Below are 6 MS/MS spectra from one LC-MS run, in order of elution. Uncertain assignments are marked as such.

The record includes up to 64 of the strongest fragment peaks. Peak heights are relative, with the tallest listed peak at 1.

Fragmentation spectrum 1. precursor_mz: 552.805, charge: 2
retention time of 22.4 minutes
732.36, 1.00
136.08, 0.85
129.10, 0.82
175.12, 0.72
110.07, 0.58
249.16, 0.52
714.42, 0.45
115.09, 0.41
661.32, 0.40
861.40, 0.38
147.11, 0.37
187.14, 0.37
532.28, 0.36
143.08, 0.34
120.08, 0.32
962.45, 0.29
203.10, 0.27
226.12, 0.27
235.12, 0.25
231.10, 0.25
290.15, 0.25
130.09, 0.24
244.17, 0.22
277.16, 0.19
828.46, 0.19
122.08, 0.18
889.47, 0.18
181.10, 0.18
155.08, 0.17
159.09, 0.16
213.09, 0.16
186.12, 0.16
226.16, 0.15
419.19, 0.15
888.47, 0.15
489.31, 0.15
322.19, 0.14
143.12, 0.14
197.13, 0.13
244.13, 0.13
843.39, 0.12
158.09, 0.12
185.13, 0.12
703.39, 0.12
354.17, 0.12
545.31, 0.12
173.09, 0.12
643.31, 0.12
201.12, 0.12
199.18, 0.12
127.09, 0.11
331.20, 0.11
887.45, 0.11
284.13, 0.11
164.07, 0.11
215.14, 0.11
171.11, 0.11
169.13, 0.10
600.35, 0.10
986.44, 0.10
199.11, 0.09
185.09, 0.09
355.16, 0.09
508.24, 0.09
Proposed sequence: IYNPQLQTK
ID confidence: moderate
Assignments: {"147.11": "y1", "489.31": "y4", "714.42": "y6", "828.46": "y7", "277.16": "b2", "129.10": "y1-H2O", "130.09": "y1-NH3", "600.35": "y5-NH3", "249.16": "a2", "136.08": "imm. Y"}

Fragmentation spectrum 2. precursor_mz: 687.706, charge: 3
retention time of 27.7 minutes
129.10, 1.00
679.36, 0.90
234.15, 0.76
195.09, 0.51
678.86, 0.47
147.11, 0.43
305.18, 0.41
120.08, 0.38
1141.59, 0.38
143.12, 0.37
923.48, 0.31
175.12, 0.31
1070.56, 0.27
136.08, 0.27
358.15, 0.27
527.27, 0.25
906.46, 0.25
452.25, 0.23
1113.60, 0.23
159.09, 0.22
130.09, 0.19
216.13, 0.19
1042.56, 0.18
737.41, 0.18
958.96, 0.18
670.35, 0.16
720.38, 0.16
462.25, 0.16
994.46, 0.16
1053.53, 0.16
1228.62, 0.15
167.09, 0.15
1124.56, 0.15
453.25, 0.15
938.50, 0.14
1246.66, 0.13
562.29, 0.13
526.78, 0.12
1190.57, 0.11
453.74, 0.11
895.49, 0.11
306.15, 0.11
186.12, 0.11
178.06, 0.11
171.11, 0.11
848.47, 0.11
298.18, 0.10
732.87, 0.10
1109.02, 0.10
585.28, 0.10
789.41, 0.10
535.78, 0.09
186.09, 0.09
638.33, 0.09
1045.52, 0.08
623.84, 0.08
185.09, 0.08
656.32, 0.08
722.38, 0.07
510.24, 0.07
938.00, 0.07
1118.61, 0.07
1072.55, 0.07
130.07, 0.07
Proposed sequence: GKPSIIVDKDDGLGKFDGAK selected as M+1
ID confidence: moderate
Assignments: {"147.11": "y1", "722.38": "y7", "732.87": "y14^2+", "789.41": "y15^2+", "938.00": "y18^2+", "186.12": "b2", "129.10": "y1-H2O", "130.09": "y1-NH3", "120.08": "imm. F", "938.50": "y18^2+ M+1"}

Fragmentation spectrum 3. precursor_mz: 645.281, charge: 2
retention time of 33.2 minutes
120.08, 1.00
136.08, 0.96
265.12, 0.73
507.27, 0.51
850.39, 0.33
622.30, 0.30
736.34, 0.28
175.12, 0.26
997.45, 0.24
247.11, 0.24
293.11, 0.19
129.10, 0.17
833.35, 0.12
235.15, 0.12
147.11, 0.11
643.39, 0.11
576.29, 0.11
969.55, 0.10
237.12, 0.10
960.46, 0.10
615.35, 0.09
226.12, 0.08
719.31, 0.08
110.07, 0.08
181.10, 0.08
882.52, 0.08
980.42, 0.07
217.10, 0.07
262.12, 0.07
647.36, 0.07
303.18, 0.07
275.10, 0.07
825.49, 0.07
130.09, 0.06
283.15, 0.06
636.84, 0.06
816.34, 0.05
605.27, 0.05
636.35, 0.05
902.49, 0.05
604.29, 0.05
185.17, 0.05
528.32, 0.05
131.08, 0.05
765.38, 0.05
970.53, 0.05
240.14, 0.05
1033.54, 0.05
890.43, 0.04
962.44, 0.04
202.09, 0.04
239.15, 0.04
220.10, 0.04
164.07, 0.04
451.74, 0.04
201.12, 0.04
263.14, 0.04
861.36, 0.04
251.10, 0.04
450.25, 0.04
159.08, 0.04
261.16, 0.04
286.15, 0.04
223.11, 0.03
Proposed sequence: EYFNNN[Deamidated]GFQR
ID confidence: very high
Elemental formula: C57H76N16O19
Share of listed intensity explained: 64%
Assignments: {"175.12": "y1", "303.18": "y2", "450.25": "y3", "507.27": "y4", "622.30": "y5", "736.34": "y6", "850.39": "y7", "997.45": "y8", "293.11": "b2", "286.15": "y2-NH3", "605.27": "y5-NH3", "719.31": "y6-NH3", "833.35": "y7-NH3", "980.42": "y8-NH3", "275.10": "b2-H2O", "265.12": "a2", "262.12": "int(FN)", "120.08": "imm. F", "136.08": "imm. Y"}

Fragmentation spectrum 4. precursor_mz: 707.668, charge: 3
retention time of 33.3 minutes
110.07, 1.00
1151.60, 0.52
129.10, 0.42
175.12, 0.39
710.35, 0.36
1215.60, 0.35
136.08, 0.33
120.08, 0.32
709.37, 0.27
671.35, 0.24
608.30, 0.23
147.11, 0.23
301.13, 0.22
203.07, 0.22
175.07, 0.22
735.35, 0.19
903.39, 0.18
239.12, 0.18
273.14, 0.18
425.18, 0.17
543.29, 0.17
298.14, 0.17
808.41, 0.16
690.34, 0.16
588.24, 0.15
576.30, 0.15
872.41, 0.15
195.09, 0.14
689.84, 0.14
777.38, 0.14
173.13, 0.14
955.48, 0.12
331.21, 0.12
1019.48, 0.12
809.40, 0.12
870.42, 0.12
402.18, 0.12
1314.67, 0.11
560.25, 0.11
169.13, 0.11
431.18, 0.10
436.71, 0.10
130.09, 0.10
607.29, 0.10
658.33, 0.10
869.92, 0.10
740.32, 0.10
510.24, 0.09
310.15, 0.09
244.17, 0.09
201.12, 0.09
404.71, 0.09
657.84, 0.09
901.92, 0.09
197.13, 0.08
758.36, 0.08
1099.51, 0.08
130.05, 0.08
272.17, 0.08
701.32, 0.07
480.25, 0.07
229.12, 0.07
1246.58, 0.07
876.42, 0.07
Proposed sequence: DSIDATHYPVFHQM[Oxidation]EGVR selected as M+3
ID confidence: very high
Elemental formula: C92H136N26O30S
Share of listed intensity explained: 75%
Assignments: {"175.12": "y1", "331.21": "y3", "607.29": "y5", "735.35": "y6", "872.41": "y7", "436.71": "y7^2+", "1019.48": "y8", "510.24": "y8^2+", "1215.60": "y10", "608.30": "y10^2+", "689.84": "y11^2+", "758.36": "y12^2+", "901.92": "y15^2+", "203.07": "b2", "431.18": "b4", "740.32": "b7", "903.39": "b8", "1099.51": "b10", "1246.58": "b11", "543.29": "y5-CH4SO", "671.35": "y6-CH4SO", "808.41": "y7-CH4SO", "404.71": "y7-CH4SO^2+", "955.48": "y8-CH4SO", "1151.60": "y10-CH4SO", "576.30": "y10-CH4SO^2+", "1314.67": "y11-CH4SO", "657.84": "y11-CH4SO^2+", "869.92": "y15-CH4SO^2+", "298.14": "b3-H2O", "175.07": "a2", "169.13": "int(PV-CO)", "173.13": "int(SI-CO)", "197.13": "int(PV)", "201.12": "int(SI)", "229.12": "int(ID)", "239.12": "int(TH)", "273.14": "int(HY-CO)", "301.13": "int(HY)", "310.15": "int(ATH)", "402.18": "int(THY)", "425.18": "int(DATH)", "110.07": "imm. H", "120.08": "imm. F", "136.08": "imm. Y", "690.34": "y11^2+ M+1"}

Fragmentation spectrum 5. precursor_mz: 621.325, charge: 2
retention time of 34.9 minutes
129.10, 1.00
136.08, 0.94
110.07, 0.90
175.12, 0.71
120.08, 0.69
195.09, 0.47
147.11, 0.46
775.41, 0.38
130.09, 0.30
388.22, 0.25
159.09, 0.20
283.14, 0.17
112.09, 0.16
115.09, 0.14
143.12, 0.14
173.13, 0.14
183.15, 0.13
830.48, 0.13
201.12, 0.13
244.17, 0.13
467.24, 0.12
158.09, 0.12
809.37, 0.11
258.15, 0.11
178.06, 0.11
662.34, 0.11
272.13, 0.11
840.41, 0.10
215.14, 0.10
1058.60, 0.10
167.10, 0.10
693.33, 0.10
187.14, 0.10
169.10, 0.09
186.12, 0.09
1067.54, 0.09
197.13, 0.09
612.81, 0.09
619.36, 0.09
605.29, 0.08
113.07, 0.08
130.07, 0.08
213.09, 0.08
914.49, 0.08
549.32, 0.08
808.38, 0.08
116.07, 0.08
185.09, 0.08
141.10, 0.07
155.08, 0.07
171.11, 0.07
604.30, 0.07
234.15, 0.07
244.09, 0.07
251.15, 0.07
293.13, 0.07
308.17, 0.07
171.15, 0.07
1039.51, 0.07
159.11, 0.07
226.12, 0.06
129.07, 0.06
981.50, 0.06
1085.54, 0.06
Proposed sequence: YFRPEFLNR
ID confidence: high
Elemental formula: C59H84N16O14
Share of listed intensity explained: 35%
Assignments: {"175.12": "y1", "549.32": "y4", "775.41": "y6", "467.24": "b3", "693.33": "b5", "840.41": "b6", "1067.54": "b8", "158.09": "y1-NH3", "272.13": "y2-NH3", "914.49": "y7-NH3", "293.13": "b2-H2O", "283.14": "a2", "612.81": "precursor-NH3^2+", "112.09": "imm. R-NH3", "120.08": "imm. F", "136.08": "imm. Y"}

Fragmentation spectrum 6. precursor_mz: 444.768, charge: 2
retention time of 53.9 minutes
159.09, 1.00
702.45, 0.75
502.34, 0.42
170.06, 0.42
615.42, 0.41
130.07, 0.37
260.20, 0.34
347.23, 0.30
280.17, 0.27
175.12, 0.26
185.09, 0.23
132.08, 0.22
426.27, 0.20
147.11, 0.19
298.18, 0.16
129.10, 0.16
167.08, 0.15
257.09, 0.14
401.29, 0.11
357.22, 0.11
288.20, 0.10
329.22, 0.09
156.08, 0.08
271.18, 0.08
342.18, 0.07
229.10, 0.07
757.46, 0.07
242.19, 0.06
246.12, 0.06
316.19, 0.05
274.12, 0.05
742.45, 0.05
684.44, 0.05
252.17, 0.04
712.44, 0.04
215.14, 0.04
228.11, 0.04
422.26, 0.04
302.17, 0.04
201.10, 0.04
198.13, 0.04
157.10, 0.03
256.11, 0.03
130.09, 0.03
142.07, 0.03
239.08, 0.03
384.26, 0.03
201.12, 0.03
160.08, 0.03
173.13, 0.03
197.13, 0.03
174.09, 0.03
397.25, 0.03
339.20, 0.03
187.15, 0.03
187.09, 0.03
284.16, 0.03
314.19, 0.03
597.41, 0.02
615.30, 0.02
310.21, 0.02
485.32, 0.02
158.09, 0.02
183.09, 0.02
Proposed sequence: WSLTLLR
ID confidence: very high
Elemental formula: C42H69N11O10
Share of listed intensity explained: 45%
Assignments: {"175.12": "y1", "288.20": "y2", "401.29": "y3", "502.34": "y4", "615.42": "y5", "702.45": "y6", "274.12": "b2", "158.09": "y1-NH3", "271.18": "y2-NH3", "384.26": "y3-NH3", "597.41": "y5-H2O", "684.44": "y6-H2O", "256.11": "b2-H2O", "246.12": "a2", "173.13": "int(SL-CO)", "187.15": "int(LT-CO)", "197.13": "int(LT-H2O)", "201.12": "int(SL)", "215.14": "int(LT)", "284.16": "int(SLT-H2O)", "302.17": "int(SLT)", "159.09": "imm. W"}

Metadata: Digestion was done with trypsin. The fragments were produced by HCD.